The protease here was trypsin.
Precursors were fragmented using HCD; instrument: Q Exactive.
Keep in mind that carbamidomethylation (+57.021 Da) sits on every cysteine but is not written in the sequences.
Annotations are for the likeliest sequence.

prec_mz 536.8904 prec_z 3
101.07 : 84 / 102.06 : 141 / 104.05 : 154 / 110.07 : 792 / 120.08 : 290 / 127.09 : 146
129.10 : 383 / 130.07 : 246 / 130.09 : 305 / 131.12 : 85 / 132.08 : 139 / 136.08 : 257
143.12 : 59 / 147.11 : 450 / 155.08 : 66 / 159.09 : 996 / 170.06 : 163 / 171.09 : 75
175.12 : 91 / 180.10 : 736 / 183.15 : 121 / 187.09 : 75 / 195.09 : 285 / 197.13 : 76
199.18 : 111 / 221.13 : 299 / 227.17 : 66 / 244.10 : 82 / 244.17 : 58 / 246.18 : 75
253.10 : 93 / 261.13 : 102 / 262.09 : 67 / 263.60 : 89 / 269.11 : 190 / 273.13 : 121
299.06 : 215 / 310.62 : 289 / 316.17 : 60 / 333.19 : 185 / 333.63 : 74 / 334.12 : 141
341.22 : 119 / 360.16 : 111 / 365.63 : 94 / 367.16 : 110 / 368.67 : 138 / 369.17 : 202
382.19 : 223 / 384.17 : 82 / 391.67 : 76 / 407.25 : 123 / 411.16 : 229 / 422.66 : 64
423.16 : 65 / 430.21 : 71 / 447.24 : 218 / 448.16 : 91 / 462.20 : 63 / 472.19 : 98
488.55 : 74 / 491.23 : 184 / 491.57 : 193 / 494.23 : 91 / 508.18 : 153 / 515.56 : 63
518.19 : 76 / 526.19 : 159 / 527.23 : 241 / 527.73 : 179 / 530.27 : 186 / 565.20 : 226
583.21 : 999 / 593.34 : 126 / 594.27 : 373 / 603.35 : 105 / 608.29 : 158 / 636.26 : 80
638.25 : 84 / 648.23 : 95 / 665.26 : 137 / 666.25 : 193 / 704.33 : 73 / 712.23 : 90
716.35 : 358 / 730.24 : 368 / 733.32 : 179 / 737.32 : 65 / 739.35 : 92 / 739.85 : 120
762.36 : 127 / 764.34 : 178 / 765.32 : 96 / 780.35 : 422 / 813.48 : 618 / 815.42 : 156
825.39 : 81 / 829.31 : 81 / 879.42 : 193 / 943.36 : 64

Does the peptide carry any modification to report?
Yep: oxidation on M7 and oxidation on M10.

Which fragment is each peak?
147.11: y1 +K, 333.19: y2 +W, 447.24: y3 +N, 594.27: y4 +M[Oxidation], 780.35: y5 +W, 879.42: y6 +V, 195.09: b2 +HG, 411.16: b4 +TD, 526.19: b5 +D, 263.60: b5(2+), 583.21: b6 +G, 730.24: b7 +M[Oxidation], 365.63: b7(2+), 829.31: b8 +V, 129.10: y1-H2O, 130.09: y1-NH3, 316.17: y2-NH3, 430.21: y3-NH3, 530.27: y4-CH4SO, 716.35: y5-CH4SO, 815.42: y6-CH4SO, 508.18: b5-H2O, 565.20: b6-H2O, 666.25: b7-CH4SO, 712.23: b7-H2O, 515.56: p-CH4SO(3+), 448.16: int. WM[Oxidation]N, 104.05: M immonium, 110.07: H immonium, 159.09: W immonium

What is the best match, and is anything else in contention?
HGTDDGM[Oxidation]VWM[Oxidation]NWK - confident

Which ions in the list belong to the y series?
y1, y2, y3, y4, y5 and y6.

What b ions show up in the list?
b2, b4, b5, b6, b7 and b8.